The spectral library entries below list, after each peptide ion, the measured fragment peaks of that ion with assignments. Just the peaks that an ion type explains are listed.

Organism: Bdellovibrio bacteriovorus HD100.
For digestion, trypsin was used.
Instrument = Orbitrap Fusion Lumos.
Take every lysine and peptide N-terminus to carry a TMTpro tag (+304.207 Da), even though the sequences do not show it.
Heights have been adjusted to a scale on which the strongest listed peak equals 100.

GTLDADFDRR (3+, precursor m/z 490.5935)
166.113 92 y2++
175.119 50 y1+
288.648 10 y4-NH3++
297.161 100 y4++
305.214 9 tag ion
313.209 13 y2-H2O+
314.194 18 y2-NH3+
331.219 38 y2+
354.675 7 y5++
362.235 14 b1+
390.193 98 y6++
429.220 15 y3-NH3+
435.289 9 a2+
445.275 9 b2-H2O+
463.283 51 b2+
504.251 5 y8++
575.304 11 y4-H2O+
576.287 26 y4-NH3+
576.364 13 b3+
593.314 10 y4+
691.315 19 y5-NH3+
691.395 53 b4+
761.366 9 y6-H2O+
762.351 20 y6-NH3+
779.378 11 y6+
894.407 3 y7+
990.468 9 y8-NH3+
1091.514 4 y9-NH3+
1139.556 5 b8+
How sure: 0.99

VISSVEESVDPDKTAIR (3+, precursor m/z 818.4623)
259.092 1 int(EE)
305.214 4 tag ion
359.241 1 y3+
376.286 4 a1+
404.282 16 b1+
446.798 15 y5++
460.282 3 y4+
517.366 9 b2+
544.327 1 y7-NH3++
552.837 100 y7++
601.840 1 y8-NH3++
604.397 5 b3+
610.354 2 y8++
673.421 3 b4-H2O+
691.430 7 b4+
703.399 5 y10++
762.506 2 a5+
767.923 2 y11++
772.490 3 b5-H2O+
790.499 7 b5+
832.447 2 y12++
892.588 6 y5+
919.541 7 b6+
969.013 3 y15++
1016.546 2 y16-H2O++
1025.549 6 y16++
1048.583 7 b7+
1087.646 2 y7-NH3+
1104.668 24 y7+
1216.678 2 b9-H2O+
1219.693 5 y8+
1318.768 1 y9+
1331.709 2 b10-H2O+
1349.710 21 b10+
1405.791 4 y10+
1561.788 2 b12+
1762.940 2 y13+
1937.013 5 y15+
How sure: 0.99

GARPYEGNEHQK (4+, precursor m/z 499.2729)
110.071 61 immonium H
266.125 4 int(HQ)
281.680 7 y2-NH3++
295.190 12 b3++
305.214 14 tag ion
335.203 3 b4-NH3++
358.722 12 y3++
362.237 4 b1+
451.320 66 y1+
472.571 14 b10+++
518.280 7 b7++
561.366 7 y2-H2O+
562.353 19 y2-NH3+
572.349 9 b3-NH3+
575.302 36 b8++
579.378 43 y2+
639.823 100 b9++
694.347 9 y9-H2O++
703.355 5 y9++
708.353 20 b10++
716.436 4 y3+
772.377 4 b11++
772.884 5 b11++ 13C
1278.641 7 b9+
How sure: 0.99